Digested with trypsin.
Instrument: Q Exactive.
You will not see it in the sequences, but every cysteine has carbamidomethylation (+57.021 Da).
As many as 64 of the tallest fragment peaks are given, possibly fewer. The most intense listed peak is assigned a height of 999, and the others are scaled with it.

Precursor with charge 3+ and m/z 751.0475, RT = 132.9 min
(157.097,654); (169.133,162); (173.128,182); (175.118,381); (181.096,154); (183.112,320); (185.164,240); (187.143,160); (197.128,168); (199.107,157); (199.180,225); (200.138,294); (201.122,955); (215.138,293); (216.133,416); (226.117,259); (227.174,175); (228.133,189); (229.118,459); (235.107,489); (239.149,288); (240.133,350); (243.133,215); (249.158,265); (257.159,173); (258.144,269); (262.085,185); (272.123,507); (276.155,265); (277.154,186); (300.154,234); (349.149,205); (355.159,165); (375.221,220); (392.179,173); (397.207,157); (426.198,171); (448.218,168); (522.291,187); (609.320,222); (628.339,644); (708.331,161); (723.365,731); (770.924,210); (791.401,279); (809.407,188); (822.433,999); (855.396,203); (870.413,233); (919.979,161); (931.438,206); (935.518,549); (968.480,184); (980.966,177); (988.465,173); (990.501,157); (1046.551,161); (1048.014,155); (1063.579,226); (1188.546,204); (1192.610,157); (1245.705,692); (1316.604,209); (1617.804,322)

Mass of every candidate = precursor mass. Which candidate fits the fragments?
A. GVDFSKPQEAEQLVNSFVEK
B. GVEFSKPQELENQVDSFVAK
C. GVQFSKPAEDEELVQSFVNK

Answer: A
Per candidate, the matched b and y ions number 18 for A, 2 for B and 5 for C.

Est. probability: 0.99
Marked peaks: b(2) (157.097); y(2)-H2O (258.144); b(3) (272.123); y(2) (276.155); int(NSF) (349.149); int(PQE) (355.159); y(3) (375.221); int(PQEA) (426.198); int(VNSF) (448.218); y(4) (522.291); y(5) (609.320); y(6) (723.365); y(14)^2 (809.407); y(7) (822.433); y(8) (935.518); b(9) (988.465); y(17)^2 (990.501); y(9)-NH3 (1046.551); y(18)^2 (1048.014); y(9) (1063.579); b(11) (1188.546); y(10) (1192.610); b(12) (1316.604); y(14) (1617.804)